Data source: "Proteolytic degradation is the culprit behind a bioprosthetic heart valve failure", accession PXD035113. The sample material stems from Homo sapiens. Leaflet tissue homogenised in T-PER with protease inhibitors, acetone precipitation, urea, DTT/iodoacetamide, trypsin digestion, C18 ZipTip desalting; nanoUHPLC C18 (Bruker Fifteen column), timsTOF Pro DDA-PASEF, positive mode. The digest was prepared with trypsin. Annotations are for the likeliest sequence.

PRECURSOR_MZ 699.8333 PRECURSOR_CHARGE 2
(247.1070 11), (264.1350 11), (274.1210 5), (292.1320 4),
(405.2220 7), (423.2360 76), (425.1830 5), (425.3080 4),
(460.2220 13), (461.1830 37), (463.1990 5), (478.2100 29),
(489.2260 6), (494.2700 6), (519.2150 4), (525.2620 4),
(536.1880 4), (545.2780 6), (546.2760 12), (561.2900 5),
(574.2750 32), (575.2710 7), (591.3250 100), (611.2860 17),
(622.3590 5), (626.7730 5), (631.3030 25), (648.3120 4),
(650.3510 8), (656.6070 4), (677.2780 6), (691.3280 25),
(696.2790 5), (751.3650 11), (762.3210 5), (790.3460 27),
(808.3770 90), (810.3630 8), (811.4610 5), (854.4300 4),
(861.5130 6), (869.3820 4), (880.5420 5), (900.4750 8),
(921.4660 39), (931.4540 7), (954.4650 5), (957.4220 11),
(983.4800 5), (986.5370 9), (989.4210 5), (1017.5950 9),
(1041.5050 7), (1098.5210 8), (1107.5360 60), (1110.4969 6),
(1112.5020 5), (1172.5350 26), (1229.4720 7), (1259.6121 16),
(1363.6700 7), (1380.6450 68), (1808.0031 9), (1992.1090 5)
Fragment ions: y4 at 423.2360 | y5 at 494.2700 | y6 at 591.3250 | y7 at 751.3650 | y8 at 808.3770 | y9 at 921.4660 | y10 at 1107.5360 | b2 at 292.1320 | b3 at 478.2100 | b5 at 648.3120 | y4-H2O at 405.2220 | b2-H2O at 274.1210 | b3-NH3 at 461.1830 | b4-NH3 at 574.2750 | b6-H2O at 790.3460 | b10-H2O at 1112.5020 | a2 at 264.1350 | precursor-NH3^2 at 691.3280
Possible identities:
1. QYWLGC(cam)PAPGHL	secure, 99%
PTMs: carbamidomethylation on C6
Elemental formula: C65H91N17O16S
Calculated monoisotopic mass: 1397.6550 Da
Share of listed intensity explained: 58%
From protein: Vitronectin (VTN, P04004)
Taxon: Homo sapiens
Peptide ends: one end was not made by the enzyme